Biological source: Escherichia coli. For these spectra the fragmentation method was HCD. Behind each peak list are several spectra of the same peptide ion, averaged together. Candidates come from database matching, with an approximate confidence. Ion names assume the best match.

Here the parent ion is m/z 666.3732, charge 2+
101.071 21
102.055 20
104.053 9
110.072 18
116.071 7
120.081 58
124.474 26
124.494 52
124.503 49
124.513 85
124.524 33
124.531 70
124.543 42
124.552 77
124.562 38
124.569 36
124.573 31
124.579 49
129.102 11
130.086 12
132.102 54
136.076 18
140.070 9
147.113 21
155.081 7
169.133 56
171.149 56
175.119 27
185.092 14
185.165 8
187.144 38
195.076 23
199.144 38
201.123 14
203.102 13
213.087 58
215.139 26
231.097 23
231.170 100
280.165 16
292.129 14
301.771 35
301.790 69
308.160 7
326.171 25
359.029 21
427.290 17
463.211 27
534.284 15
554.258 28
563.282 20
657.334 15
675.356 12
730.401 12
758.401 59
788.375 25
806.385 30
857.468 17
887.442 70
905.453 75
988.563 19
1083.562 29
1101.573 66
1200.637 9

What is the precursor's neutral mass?
1330.732 Da, the result of (m/z minus 1.00728) times 2.

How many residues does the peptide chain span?
The peptide is 12 residues long.

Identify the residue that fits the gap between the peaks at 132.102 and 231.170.
The step is 99.068; valine (V) has residue mass 99.068 and matches it.

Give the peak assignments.
mz,ion
132.102,y1
231.170,y2
427.290,y4
988.563,y9
231.097,b2
806.385,b7
905.453,b8
1101.573,b10
1200.637,b11
213.087,b2-H2O
326.171,b3-H2O
657.334,b6-H2O
788.375,b7-H2O
887.442,b8-H2O
1083.562,b10-H2O
102.055,a1
203.102,a2
463.211,internal PPHM
104.053,imm. M
110.072,imm. H

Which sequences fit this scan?
ETLPPHMVPVVL
Conf.: confident

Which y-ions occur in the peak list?
y1, y2, y4 and y9.

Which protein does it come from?
Enterobactin synthase component F (entF, P11454), residues 928 to 939.